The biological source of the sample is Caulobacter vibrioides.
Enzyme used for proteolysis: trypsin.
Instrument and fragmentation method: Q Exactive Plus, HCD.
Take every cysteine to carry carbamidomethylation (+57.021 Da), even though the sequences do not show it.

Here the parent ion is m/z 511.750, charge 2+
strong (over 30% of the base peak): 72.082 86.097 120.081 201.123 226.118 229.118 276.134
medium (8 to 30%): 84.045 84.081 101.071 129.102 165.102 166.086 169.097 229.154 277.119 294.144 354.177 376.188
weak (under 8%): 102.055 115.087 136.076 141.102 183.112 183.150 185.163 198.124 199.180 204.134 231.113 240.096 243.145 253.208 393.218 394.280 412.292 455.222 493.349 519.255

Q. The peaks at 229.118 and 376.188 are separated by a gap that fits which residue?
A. The interval measures 147.070 and matches phenylalanine (F), residue mass 147.068.

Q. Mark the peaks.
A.
84.045 → imm. Q-NH3
86.097 → imm. L/I
101.071 → imm. Q
120.081 → imm. F
166.086 → y1
198.124 → int. QP-CO
201.123 → a2
226.118 → int. QP
229.118 → b2
276.134 → y2-H2O
277.119 → y2-NH3
294.144 → y2
354.177 → int. QPQ
376.188 → b3
519.255 → y4

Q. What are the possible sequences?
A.
* DLFQPQQF, confident

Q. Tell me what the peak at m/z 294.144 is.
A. m/z 294.144 is assigned as y2, that is, the last 2 residues (QF), charge 1+.

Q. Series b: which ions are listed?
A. b2 and b3.

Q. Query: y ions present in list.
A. y1, y2 and y4.

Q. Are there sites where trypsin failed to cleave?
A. Count: 0.